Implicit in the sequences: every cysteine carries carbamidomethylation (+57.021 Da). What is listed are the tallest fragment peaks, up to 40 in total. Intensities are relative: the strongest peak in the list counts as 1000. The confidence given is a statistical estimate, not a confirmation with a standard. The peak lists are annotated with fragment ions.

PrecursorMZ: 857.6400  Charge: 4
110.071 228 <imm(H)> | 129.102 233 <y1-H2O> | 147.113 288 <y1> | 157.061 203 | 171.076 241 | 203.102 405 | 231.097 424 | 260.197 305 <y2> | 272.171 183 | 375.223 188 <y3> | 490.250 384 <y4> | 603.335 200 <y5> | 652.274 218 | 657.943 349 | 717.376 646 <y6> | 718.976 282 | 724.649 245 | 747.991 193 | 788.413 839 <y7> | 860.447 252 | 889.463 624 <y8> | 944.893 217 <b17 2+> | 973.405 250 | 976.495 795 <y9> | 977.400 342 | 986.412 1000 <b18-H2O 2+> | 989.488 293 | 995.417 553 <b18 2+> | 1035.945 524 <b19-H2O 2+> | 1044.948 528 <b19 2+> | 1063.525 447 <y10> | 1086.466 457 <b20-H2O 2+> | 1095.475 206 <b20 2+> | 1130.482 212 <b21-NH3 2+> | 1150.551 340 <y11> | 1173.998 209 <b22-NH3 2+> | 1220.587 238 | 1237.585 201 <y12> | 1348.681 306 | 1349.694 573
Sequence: EQHQHSDLDSNQTHSSGTVTSSSSTANIDDLK as its M+1 isotope (90%)
Calculated mass: 3425.5203 Da; Matched intensity: 66%; Backbone bonds with an ion: 15 of 31; Taxon: Homo sapiens; Observed mass: 3426.531 Da (M+1 peak); Order not shown by the fragments: E1-G17

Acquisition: This sample is of Homo sapiens origin. Recorded for this sample: strain: HEK293; material: cells; extract: total proteome; method: SILAC labelling; fraction: 09. Protein digestion was performed with trypsin. The fragmentation method was HCD.